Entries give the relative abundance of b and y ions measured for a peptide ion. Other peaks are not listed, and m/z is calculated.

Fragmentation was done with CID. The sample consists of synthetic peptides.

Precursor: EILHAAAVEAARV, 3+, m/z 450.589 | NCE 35
173.116 2 y3++
208.634 3 y4++
243.134 2 b2
247.142 3 b4++
273.156 24 y5++
274.187 14 y2
318.179 6 b6++
322.690 37 y6++
345.224 60 y3
353.698 5 b7++
356.218 4 b3
358.208 9 y7++
393.727 54 y8++
403.232 48 b8++
416.262 84 y4
429.246 15 y9++
467.753 25 b9++
493.277 2 b4
497.775 3 y10++
503.272 18 b10++
538.790 7 b11++
545.304 100 y5
554.317 12 y11++
564.314 2 b5
610.859 5 y12++
616.841 29 b12++
635.351 12 b6
644.373 8 y6
706.388 17 b7
715.410 4 y7
786.447 2 y8
805.457 10 b8

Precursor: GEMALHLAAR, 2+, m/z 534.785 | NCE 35
175.119 15 y1
187.071 8 b2
246.156 8 y2
284.172 14 y5++
317.193 26 y3
318.112 24 b3
320.150 8 b6++
340.714 15 y6++
376.692 20 b7++
389.149 23 b4
412.210 8 b8++
430.277 48 y4
441.753 94 y8++
447.729 8 b9++
502.233 18 b5
506.274 26 y9++
567.336 100 y5
639.292 20 b6
680.420 58 y6
751.457 35 y7
752.376 29 b7
823.413 9 b8
882.498 15 y8
894.450 8 b9

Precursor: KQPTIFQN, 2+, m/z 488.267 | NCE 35
228.134 2 b4++
257.161 26 b2
261.119 21 y2
354.214 7 b3
358.211 7 b6++
408.188 95 y3
422.240 30 b7++
455.261 26 b4
521.272 14 y4
568.345 100 b5
622.320 7 y5
715.414 37 b6
719.372 95 y6
843.472 70 b7
847.431 9 y7

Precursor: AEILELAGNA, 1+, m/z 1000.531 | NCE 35
314.171 3 b3
427.255 4 b4
445.241 8 y5
556.298 15 b5
574.283 4 y6
669.382 42 b6
687.367 6 y7
740.419 100 b7
797.440 65 b8
800.451 6 y8
911.483 87 b9
929.494 3 y9

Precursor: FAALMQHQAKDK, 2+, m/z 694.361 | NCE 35
219.113 16 b2
262.140 18 y2
290.150 39 b3
363.698 1 y6++
390.235 12 y3
403.234 12 b4
427.728 1 y7++
461.272 27 y4
493.248 8 y8++
534.274 11 b5
549.790 30 y9++
563.795 4 b10++
585.308 71 y10++
589.330 24 y5
621.308 100 b11++
662.333 32 b6
726.389 58 y6
799.392 31 b7
854.448 45 y7
927.451 34 b8
985.488 89 y8
998.488 47 b9
1098.572 17 y9
1126.583 35 b10
1169.609 13 y10
1240.647 1 y11
1241.609 19 b11

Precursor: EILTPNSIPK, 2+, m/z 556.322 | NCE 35
243.134 6 b2
244.166 13 y2
328.192 2 y6++
356.218 4 b3
357.250 2 y3
378.716 6 y7++
435.258 7 y8++
457.266 6 b4
655.377 100 y6
756.425 24 y7
868.477 7 b8
869.509 22 y8
965.530 2 b9

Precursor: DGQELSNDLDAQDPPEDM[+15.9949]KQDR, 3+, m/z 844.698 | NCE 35
301.114 3 b3
404.685 2 y6++
430.157 9 b4
517.732 3 y8++
543.241 13 b5
566.259 93 y9++
623.772 7 y10++
630.273 4 b6
687.801 2 y11++
693.335 3 y5
723.320 13 y12++
744.316 2 b7
780.833 14 y13++
808.362 2 y6
837.375 2 y14++
859.343 9 b8
894.889 11 y15++
951.910 27 y16++
972.427 5 b9
995.426 100 y17++
1051.968 45 y18++
1087.454 4 b10
1116.490 32 y19++
1131.510 16 y9
1158.491 2 b11
1286.550 3 b12
1401.576 18 b13

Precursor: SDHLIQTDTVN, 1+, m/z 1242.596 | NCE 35
453.209 7 b4
566.293 14 b5
677.310 4 y6
694.352 13 b6
790.394 3 y7
795.400 9 b7
910.427 27 b8
1011.474 21 b9
1040.537 11 y9
1110.543 100 b10